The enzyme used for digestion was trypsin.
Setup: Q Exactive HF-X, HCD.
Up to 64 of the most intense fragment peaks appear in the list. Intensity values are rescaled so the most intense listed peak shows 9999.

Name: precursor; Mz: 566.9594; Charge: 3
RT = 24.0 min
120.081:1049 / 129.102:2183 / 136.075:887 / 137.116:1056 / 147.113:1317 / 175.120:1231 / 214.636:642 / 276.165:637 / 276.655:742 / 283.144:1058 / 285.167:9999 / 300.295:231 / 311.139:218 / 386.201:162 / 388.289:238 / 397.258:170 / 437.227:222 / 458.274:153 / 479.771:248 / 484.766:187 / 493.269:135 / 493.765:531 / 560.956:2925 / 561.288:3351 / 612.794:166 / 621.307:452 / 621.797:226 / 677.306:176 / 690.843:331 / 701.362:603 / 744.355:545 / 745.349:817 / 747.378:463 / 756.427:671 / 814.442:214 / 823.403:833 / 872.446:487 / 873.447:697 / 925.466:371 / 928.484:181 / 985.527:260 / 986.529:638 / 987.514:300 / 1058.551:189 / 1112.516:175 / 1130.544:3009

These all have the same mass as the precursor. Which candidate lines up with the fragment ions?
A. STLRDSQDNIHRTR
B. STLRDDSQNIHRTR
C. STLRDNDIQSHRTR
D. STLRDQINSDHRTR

Answer: D, STLRDQINSDHRTR.

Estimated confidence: almost certain, 99%
Annotated peaks:
ion	m/z
y1	175.12
y2	276.17
y4++	285.17
y6++	386.20
y10++	621.31
b4	458.27
b6	701.36
b7	814.44
b8	928.48
b10	1130.54
y4-NH3++	276.66
y10-NH3++	612.79
y11-NH3++	690.84
y12-NH3++	747.38
b10-H2O	1112.52
p-H2O+++	560.96
p-NH3+++	561.29